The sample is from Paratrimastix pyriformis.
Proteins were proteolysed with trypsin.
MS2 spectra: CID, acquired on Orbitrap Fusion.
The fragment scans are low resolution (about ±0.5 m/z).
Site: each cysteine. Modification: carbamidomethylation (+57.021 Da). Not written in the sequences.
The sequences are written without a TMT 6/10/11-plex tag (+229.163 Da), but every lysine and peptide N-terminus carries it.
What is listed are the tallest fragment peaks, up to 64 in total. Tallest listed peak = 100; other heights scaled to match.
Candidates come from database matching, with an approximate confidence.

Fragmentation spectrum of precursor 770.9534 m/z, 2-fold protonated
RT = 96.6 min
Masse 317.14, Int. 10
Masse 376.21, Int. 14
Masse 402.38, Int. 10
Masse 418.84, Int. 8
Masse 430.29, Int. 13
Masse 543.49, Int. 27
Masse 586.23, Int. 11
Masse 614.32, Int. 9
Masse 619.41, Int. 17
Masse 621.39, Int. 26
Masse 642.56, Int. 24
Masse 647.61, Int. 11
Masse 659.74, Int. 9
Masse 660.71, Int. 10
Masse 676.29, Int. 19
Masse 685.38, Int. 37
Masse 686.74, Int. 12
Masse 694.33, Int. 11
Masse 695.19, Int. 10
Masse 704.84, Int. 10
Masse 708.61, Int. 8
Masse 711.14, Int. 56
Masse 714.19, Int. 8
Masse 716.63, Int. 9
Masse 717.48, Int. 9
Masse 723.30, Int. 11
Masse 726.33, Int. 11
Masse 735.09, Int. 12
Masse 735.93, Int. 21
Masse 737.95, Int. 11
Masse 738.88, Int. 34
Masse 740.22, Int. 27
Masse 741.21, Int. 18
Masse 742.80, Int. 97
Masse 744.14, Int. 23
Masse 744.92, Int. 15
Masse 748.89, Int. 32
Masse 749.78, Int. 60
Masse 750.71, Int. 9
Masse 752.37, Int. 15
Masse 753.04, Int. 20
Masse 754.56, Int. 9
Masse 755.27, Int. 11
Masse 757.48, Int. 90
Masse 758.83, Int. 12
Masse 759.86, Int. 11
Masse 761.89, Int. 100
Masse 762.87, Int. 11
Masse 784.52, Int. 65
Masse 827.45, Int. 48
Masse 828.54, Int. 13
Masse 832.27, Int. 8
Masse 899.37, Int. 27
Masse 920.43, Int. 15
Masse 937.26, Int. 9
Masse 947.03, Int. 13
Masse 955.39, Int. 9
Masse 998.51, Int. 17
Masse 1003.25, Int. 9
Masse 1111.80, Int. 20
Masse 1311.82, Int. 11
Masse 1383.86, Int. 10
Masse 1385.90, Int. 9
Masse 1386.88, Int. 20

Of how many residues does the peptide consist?
Length: 10 residues.

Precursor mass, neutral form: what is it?
Using (m/z − 1.00728) × 2, the mass is 1539.892 Da.

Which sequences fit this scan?
- SILVDYGSTK - 99%

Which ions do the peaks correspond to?
p-H2O++ at 761.89; b5 at 757.48; y5 at 784.52; y6 at 899.37; b3 at 543.49; y4 at 621.39; b4 at 642.56; y8 at 1111.80; y7 at 998.51; b6 at 920.43; y1 at 376.21; b2 at 430.29; b1 at 317.14; a2 at 402.38

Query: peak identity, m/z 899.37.
The signal at m/z 899.37 is annotated y6: the last 6 residues (DYGSTK), charge 1+.

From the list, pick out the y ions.
y1, y4, y5, y6, y7 and y8.

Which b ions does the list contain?
b1, b2, b3, b4, b5 and b6.